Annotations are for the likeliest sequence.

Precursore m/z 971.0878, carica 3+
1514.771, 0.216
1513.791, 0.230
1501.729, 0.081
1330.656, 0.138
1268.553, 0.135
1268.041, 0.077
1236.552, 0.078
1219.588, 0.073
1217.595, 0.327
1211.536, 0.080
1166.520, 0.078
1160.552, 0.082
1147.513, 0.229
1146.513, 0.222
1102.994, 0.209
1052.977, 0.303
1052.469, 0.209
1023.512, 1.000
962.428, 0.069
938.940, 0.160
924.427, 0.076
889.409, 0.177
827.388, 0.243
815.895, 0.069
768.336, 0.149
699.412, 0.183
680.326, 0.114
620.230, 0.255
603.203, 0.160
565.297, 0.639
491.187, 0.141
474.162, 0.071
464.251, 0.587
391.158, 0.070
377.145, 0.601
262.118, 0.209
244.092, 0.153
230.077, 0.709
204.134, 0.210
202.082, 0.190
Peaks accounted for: y2 at 204.134; y4 at 464.251; y5 at 565.297; y6 at 680.326; y7 at 827.388; y9 at 1023.512; y10 at 1160.552; y11 at 1217.595; y12 at 1330.656; y14 at 1501.729; y15^2+ at 815.895; y16^2+ at 889.409; y18^2+ at 1052.469; y19^2+ at 1102.994; y20^2+ at 1146.513; y22^2+ at 1268.041; b2 at 230.077; b3 at 377.145; b4 at 491.187; b5 at 620.230; y17-NH3^2+ at 962.428; b4-NH3 at 474.162; b5-NH3 at 603.203; a2 at 202.082; internal-NE at 244.092; internal-FN at 262.118; internal-FNE at 391.158; y18^2+ M+1 at 1052.977; y22^2+ M+1 at 1268.553
Sequence: NDFNESTYYM[Oxidation]EGNLGHPVFDTPYGK
How sure: very high, 99%
Precursor error: -0.9 ppm
Matched intensity: 83%
Bond coverage: 18 of 24
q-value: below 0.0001
Protein: Beta-ureidopropionase (100114526, A0A7M7G229)
Location: 207-231
Organism: Nasonia vitripennis
Measured neutral mass: 2910.242 Da

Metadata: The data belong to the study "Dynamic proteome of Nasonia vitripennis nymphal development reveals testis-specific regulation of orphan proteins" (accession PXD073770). The specimen is from Nasonia vitripennis. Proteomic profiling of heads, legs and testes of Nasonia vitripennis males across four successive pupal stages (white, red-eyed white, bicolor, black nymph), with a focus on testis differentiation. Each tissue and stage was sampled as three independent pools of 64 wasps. Digested with trypsin. Source instrument: Q Exactive HF.